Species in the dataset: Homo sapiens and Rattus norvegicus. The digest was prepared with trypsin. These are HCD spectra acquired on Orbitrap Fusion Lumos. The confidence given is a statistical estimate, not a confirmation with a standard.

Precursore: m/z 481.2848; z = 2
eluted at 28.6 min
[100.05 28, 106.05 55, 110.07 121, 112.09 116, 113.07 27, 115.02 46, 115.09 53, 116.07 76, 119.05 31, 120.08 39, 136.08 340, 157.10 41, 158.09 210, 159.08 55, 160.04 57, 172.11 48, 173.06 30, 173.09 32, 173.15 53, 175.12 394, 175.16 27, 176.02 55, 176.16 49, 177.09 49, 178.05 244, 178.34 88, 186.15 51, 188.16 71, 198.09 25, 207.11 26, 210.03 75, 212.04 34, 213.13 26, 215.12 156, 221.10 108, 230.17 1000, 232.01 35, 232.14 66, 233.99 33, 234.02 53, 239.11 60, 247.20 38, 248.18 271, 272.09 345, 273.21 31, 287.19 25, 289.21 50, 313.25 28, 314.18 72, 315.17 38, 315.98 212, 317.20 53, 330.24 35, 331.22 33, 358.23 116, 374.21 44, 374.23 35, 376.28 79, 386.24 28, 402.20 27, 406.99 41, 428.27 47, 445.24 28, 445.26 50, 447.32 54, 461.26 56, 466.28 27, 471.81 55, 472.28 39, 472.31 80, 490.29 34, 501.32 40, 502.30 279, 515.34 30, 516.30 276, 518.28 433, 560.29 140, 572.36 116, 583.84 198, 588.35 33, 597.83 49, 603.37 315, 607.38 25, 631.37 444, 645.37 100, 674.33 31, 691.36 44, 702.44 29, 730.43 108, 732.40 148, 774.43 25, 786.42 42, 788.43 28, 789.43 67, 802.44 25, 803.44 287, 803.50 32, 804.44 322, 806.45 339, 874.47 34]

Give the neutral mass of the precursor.
Applying (m/z − 1.00728) × 2 yields 960.555 Da.

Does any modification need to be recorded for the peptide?
Yes, record a TMT 6/10/11-plex tag on the N-terminus.

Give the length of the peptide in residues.
Number of residues: 8.

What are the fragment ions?
- 175.12: y1 +R
- 232.14: y2 +G
- 501.32: y5 +GLV
- 588.35: y6 +S
- 645.37: y7 +G
- 317.20: b1 +(tmt)-S
- 374.23: b2 +G
- 461.26: b3 +S
- 518.28: b4 +G
- 631.37: b5 +L
- 730.43: b6 +V
- 158.09: y1-NH3
- 215.12: y2-NH3
- 314.18: y3-NH3
- 289.21: a1
- 490.29: a4
- 603.37: a5
- 702.44: a6
- 472.28: precursor-H2O 2+
- 315.17: int GSGL
- 112.09: R-NH3 immonium
- 230.17: intact tag

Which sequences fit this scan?
(tmt)-SGSGLVGR (confidence 0.99)

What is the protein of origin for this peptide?
Clusterin (CLU, P10909, Homo sapiens), residues 131 to 138; the same sequence is also encoded elsewhere (other genes: 1).

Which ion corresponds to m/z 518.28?
The ion b4 accounts for m/z 518.28: the first 4 residues (SGSG), charge 1+.

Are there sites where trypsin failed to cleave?
None.

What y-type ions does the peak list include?
y1, y2, y5, y6 and y7.